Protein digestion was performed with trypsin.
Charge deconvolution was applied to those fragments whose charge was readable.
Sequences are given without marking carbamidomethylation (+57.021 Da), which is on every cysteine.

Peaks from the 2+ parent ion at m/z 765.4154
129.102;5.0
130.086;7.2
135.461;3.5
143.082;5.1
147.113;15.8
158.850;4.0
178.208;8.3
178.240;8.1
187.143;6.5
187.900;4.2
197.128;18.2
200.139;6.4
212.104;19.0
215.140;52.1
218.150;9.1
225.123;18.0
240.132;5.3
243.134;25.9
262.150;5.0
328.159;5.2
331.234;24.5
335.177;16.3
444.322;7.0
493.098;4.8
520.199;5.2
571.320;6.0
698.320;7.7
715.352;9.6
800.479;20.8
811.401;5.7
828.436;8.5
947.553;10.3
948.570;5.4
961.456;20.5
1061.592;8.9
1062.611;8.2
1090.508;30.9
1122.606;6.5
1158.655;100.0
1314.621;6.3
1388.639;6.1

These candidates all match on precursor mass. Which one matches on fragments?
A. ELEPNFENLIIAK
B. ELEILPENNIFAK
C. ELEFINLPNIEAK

A
b and y ions that find a matching peak: 9 for A, 4 for B and 4 for C.

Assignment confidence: very strong
Fragment assignments: y1-H2O at 129.102, y1-NH3 at 130.086, y1 at 147.113, y2-H2O at 200.139, int. PN at 212.104, a2 at 215.140, y2 at 218.150, b2-H2O at 225.123, b2 at 243.134, y3 at 331.234, y4 at 444.322, y10-NH3^2 at 571.320, y7 at 800.479, y8 at 947.553, y9 at 1061.592, y10 at 1158.655